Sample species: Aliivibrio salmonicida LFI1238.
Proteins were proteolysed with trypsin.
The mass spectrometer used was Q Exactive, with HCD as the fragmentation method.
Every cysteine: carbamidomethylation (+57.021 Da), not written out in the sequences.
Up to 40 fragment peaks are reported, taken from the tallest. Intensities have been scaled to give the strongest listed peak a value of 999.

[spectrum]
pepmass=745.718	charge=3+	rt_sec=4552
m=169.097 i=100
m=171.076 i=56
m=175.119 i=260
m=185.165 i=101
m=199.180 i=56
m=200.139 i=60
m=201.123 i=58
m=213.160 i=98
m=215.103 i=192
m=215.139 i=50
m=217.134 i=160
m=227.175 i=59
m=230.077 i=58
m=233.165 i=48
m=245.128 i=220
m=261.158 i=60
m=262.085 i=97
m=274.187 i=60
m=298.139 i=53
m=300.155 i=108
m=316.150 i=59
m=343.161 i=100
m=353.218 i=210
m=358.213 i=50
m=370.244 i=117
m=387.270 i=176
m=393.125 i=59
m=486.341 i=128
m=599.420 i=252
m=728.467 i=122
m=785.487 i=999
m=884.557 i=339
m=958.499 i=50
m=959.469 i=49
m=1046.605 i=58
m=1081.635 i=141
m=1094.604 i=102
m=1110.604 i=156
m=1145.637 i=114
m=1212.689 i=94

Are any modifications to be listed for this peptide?
Yes, list oxidation on M12.

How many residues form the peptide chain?
The peptide has 20 residues.

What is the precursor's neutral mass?
2234.132 Da, i.e. (m/z − 1.00728) × 3.

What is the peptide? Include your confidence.
VDTSTLDNIMNM[+15.9949]VGELVLVR (strong, 90%) / VDTSTLDNIM[+15.9949]NMVGELVLVR (very weak, 5%)

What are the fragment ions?
mz,ion
175.119,y_1
185.165,internal LV-CO
213.160,internal LV
215.103,b_2
215.139,internal TL
230.077,internal DN
262.085,internal NM[+15.9949]
274.187,y_2
298.139,b_3-H2O
300.155,internal GEL
316.150,b_3
343.161,internal LDN
370.244,y_3-NH3
387.270,y_3
393.125,internal MNM[+15.9949]
486.341,y_4
599.420,y_5
728.467,y_6
785.487,y_7
884.557,y_8
959.469,b_9
1081.635,y_10-CH4SO
1145.637,y_10

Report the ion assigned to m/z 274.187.
What appears at m/z 274.187 is y_2, namely the last 2 residues (VR), charge 1+.

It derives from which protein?
Chemotaxis protein CheA (cheA, B6EJB7), residues 340 to 359.

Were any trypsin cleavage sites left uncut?
Missed sites: 0.